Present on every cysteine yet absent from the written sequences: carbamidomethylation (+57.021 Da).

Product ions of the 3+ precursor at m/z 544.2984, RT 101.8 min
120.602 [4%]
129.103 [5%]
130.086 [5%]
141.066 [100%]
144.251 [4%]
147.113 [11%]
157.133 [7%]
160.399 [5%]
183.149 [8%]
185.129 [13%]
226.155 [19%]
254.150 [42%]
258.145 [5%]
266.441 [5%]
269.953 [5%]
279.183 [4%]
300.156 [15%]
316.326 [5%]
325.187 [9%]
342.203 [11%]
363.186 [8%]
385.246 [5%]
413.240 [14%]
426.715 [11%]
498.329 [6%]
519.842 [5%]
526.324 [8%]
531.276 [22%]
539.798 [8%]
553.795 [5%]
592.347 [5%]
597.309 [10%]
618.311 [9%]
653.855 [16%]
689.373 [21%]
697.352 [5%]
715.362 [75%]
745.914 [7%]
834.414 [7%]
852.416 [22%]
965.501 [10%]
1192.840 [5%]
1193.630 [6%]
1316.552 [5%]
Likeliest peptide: (carb)-PLAIDLLHPSPASEK
ID confidence: 0.70
Competing matches: another sequence or form (confidence 0.30)
Precursor neutral mass: 1629.873 Da
Marked peaks: b1+ 141.066, y7+ 715.362, b2+ 254.150, y8+ 852.416, y5+ 531.276, y13++ 689.373, a2+ 226.155, y12++ 653.855, int(AID) 300.156, int(LAID) 413.240, int(LA) 185.129, int(IDL) 342.203, y8++ 426.715, y1+ 147.113, y9+ 965.501, y11++ 597.309, y6+ 618.311, b3+ 325.187, y3+ 363.186, y10++ 539.798, int(LA-CO) 157.133, y8-H2O+ 834.414, y14++ 745.914, y2-H2O+ 258.145, y7-H2O+ 697.352, y1-H2O+ 129.103, y1-NH3+ 130.086

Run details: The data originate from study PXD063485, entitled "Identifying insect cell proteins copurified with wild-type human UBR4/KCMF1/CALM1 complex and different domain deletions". Sample species: Trichoplusia ni. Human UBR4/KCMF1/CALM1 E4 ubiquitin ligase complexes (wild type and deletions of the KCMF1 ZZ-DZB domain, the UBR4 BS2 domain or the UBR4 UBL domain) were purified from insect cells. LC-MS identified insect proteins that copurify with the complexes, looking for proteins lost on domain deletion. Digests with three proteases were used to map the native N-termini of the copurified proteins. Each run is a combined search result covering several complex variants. Experimental condition: strain: High Five cells; material: purified recombinant human UBR4/KCMF1/CALM1 complex with copurified insect proteins; extract: HisTrap affinity and size-exclusion purification. Digestion of the proteins employed trypsin. Instrument: Orbitrap Exploris 480; fragmentation: HCD.